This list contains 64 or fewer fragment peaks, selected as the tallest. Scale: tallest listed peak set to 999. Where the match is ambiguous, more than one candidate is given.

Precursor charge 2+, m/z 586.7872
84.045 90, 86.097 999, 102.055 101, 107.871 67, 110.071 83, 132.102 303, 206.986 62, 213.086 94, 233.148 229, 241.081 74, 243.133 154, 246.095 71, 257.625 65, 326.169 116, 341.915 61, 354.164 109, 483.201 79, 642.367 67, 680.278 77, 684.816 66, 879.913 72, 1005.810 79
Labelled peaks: 132.102 y1+, 233.148 y2+, 241.081 b2+, 354.164 b3+, 483.201 b4+, 84.045 a1+, 213.086 a2+, 326.169 a3+, 243.133 int(EI), 86.097 imm L/I, 102.055 imm E
Best candidate: [Gln->pyro-Glu]-QEIEQSIETL
Confidence: very high, 99%
Modified residues: cyclisation to pyroglutamate on the N-terminus | Chemical formula: C50H81N11O21 | Calculated monoisotopic mass: 1171.5608 Da | Error: -0.9 ppm | Share of listed intensity explained: 75% | Bond coverage: 5 of 9 | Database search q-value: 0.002 | From protein: Tensin-1 (TNS1, Q9HBL0) | Observed mass: 1171.560 Da | Residues the ladder does not order: Q1-E2, Q5-E8

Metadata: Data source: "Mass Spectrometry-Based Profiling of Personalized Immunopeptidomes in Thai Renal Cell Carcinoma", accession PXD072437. The sample under study is from Homo sapiens. Sample conditions: material: kidney tumour tissue; clinical group: renal cell carcinoma; extract: HLA class I immunopeptides (W6/32 immunoprecipitation); fraction: 3. Undigested sample; no protease applied. Mass spectrometer used: Q Exactive HF.